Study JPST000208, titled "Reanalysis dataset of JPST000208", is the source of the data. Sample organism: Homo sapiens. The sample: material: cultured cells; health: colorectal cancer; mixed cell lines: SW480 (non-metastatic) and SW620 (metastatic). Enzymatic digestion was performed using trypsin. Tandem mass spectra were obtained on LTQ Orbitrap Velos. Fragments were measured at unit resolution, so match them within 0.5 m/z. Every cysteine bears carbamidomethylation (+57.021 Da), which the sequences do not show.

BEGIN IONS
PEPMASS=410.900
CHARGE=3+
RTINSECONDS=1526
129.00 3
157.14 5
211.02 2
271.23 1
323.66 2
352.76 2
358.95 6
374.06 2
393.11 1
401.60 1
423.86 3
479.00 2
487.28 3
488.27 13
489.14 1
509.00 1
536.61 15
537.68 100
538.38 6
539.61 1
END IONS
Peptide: VGVLVDEVICK - fair, 80%
Assignments: 157.14 is b2, 488.27 is y8^2+, 537.68 is y9^2+